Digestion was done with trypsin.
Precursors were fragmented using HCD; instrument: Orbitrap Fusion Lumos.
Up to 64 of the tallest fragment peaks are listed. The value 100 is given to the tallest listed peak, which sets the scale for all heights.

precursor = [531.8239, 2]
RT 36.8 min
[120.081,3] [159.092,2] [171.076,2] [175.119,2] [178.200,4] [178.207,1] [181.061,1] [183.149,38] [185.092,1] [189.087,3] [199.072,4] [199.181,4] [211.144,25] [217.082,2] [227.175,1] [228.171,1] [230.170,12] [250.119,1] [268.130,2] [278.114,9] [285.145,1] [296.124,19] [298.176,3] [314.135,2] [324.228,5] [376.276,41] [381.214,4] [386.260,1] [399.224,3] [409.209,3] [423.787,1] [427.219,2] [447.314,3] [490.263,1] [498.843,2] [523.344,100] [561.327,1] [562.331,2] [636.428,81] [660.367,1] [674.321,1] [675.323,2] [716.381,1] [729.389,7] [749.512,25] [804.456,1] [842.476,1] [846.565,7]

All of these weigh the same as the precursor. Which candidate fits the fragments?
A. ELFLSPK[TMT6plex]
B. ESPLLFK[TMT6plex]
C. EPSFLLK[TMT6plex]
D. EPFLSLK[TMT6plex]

The answer is B.

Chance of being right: 98%
Fragment ions:
ion	m/z
imm F	120.08
internal-PL-CO	183.15
internal-SP	185.09
a2	189.09
b2-H2O	199.07
internal-LL-CO	199.18
internal-PL	211.14
b2	217.08
internal-LL	227.18
whole tag	230.17
b3-H2O	296.12
internal-SPL	298.18
b3	314.14
internal-PLL	324.23
y1	376.28
a4	399.22
b4-H2O	409.21
y5(2+)	423.79
b4	427.22
y2	523.34
y3	636.43
y4	749.51
y5	846.57